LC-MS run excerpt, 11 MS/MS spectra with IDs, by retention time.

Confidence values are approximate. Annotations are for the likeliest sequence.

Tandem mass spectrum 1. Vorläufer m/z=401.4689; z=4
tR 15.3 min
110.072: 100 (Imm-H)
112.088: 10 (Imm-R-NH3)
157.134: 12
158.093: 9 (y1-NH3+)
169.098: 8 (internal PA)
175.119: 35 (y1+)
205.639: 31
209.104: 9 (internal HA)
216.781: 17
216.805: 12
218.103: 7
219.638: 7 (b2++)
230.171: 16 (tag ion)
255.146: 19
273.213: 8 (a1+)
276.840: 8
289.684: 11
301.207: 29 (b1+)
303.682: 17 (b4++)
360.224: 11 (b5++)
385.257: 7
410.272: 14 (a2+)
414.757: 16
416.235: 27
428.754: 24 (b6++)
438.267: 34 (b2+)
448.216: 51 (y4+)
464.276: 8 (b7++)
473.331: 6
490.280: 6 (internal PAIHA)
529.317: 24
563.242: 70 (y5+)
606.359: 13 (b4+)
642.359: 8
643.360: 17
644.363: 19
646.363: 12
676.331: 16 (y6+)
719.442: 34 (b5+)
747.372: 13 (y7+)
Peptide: (tmt)-AHPAIHAIDGSER
Est. probability: 99%

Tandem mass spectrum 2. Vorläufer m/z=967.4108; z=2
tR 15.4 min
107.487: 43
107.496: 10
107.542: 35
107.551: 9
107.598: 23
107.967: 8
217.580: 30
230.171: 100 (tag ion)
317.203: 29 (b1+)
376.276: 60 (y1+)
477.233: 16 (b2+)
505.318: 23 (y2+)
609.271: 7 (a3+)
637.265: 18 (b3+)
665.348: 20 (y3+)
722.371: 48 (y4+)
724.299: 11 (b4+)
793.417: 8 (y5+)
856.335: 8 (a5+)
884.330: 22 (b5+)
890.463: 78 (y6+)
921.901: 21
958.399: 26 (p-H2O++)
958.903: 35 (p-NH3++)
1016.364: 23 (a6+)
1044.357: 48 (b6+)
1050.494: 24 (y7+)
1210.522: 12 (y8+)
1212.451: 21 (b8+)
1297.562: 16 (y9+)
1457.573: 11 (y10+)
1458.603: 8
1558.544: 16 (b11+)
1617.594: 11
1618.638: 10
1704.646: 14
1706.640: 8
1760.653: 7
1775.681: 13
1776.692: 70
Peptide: (tmt)-SC(cam)C(cam)SC(cam)C(cam)PAGC(cam)EK(tmt)
Est. probability: 99%

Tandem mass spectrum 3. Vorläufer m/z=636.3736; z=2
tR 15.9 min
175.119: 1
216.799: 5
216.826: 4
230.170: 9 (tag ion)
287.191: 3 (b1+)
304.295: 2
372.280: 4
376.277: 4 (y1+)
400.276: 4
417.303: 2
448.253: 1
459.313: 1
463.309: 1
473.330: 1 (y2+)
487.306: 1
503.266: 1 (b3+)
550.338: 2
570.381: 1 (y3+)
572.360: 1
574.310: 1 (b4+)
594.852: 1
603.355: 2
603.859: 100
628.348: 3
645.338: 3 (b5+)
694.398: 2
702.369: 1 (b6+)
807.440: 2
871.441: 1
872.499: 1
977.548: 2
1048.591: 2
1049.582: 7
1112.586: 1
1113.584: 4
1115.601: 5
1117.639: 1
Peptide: (tmt)-GSEAAGPPK(tmt)
Est. probability: 90%

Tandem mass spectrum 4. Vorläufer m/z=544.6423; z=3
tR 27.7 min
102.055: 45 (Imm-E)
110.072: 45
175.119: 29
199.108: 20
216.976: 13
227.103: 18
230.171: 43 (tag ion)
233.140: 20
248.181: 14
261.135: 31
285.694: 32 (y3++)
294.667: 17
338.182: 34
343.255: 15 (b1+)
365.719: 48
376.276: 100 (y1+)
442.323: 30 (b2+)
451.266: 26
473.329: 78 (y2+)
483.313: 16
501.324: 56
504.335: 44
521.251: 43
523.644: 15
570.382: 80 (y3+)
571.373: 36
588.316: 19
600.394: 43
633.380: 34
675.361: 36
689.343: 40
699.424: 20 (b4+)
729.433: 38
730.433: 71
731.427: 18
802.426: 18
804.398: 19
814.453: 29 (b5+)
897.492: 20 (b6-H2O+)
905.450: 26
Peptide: (tmt)-IVEQDTM(ox)PPK(tmt)
Est. probability: 99%

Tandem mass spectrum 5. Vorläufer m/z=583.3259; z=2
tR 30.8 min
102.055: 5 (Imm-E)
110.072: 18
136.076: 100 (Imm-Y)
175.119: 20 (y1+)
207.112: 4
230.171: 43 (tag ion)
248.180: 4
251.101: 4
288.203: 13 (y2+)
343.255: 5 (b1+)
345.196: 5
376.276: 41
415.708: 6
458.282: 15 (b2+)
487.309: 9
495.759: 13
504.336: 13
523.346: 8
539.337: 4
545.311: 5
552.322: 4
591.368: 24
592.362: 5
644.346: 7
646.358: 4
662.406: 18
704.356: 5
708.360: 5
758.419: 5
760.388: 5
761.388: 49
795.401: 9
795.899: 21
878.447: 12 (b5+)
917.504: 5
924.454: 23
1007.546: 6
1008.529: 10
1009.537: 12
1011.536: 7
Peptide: (tmt)-LDQYEIR
Est. probability: 90%
Competing matches: (tmt)-IDQYELR - 5%
I/L variants: identical fragment masses.

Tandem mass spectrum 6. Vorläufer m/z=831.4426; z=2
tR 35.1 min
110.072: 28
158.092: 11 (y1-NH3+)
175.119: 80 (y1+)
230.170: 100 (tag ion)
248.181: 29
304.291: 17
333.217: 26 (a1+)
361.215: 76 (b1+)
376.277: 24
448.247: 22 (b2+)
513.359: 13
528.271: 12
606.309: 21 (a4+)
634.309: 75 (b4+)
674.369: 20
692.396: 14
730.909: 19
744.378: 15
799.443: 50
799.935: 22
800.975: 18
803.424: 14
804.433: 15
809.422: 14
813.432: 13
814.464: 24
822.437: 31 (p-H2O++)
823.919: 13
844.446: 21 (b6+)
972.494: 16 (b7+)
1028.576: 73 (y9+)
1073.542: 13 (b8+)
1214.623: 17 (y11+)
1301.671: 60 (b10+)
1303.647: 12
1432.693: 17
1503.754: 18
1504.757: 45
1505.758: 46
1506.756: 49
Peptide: (tmt)-MSGEPIQTVESVR
Est. probability: 99%

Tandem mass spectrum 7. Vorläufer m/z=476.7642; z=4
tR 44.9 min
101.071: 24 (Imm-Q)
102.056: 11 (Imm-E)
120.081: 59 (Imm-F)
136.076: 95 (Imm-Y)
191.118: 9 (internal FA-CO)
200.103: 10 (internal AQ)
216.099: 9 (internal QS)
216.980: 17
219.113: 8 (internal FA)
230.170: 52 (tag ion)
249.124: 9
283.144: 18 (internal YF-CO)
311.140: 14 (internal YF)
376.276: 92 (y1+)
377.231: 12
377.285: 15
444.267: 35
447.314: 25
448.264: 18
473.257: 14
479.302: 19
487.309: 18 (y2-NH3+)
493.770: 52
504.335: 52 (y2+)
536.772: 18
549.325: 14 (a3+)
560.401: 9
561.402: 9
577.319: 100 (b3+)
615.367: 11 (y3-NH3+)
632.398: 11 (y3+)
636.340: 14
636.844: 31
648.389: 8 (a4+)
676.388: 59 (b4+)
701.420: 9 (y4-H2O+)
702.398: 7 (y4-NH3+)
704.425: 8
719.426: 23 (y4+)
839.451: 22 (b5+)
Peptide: (tmt)-FAEVYFAQSQQK(tmt)
Est. probability: 99%

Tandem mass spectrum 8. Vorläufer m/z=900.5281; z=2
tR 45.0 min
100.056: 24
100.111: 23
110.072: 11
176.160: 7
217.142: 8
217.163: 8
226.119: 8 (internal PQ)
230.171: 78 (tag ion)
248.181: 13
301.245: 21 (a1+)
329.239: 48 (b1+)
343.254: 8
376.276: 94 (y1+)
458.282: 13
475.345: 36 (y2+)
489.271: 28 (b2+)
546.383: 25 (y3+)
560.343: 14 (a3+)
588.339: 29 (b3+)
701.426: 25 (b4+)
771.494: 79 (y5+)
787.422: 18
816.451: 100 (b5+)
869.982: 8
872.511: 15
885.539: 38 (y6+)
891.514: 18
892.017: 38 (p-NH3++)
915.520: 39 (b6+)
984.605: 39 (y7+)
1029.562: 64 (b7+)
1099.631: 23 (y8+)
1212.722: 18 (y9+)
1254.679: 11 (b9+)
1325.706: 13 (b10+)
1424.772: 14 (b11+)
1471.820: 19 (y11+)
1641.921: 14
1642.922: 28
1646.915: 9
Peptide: (tmt)-VC(cam)VLDVNPQAVK(tmt)
Est. probability: 99%

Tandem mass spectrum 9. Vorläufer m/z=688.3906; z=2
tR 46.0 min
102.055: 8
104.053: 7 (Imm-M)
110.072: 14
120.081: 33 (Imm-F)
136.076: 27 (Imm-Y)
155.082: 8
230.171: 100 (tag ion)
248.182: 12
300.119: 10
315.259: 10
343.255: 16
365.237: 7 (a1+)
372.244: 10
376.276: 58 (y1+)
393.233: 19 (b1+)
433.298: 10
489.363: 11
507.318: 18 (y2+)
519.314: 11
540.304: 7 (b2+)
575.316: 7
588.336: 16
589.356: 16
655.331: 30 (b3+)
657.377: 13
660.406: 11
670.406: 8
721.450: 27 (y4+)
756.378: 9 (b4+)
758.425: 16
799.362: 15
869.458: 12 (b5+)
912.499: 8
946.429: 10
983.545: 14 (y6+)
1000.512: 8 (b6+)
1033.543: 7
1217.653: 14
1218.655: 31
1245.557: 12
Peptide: (tmt)-YFDTLMK(tmt)
Est. probability: 99%

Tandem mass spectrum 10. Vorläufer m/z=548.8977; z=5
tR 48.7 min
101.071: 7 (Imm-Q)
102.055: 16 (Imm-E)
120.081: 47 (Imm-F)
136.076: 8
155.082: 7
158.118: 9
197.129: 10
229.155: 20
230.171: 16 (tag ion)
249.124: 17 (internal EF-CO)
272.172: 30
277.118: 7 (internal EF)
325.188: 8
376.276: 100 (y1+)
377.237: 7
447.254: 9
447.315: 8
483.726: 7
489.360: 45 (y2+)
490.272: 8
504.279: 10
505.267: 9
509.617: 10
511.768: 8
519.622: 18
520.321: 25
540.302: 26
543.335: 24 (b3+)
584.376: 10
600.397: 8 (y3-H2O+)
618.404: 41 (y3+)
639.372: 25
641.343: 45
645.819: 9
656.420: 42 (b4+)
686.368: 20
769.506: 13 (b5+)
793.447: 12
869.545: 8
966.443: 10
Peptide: (tmt)-AIELLQEFSDQHPENAAEIK(tmt)
Est. probability: 90%

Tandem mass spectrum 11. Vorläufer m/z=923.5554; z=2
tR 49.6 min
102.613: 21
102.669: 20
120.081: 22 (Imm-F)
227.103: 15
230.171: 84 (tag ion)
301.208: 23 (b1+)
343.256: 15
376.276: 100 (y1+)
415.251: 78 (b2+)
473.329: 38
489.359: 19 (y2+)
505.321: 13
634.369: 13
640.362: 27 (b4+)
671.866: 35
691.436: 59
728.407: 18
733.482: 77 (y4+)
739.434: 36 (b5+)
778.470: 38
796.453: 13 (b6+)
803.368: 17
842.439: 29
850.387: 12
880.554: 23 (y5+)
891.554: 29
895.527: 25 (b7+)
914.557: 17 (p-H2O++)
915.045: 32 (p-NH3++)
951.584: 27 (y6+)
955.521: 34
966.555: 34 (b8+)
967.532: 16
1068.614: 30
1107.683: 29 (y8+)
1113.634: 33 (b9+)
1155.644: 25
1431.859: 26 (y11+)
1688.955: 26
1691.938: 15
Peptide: (tmt)-ANPQVGVAFPFIK(tmt)
Est. probability: 99%

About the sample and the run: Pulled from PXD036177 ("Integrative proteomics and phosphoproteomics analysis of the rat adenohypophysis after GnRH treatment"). In terms of species, the sample is from Rattus norvegicus. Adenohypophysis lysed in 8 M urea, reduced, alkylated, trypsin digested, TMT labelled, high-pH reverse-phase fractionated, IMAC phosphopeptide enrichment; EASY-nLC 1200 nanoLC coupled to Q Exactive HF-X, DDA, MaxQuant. Recorded for this sample: material: adenohypophysis; multiplexed conditions: negative control and GnRH (gonadorelin) treated. Digestion of the proteins employed trypsin. Fragmented using HCD.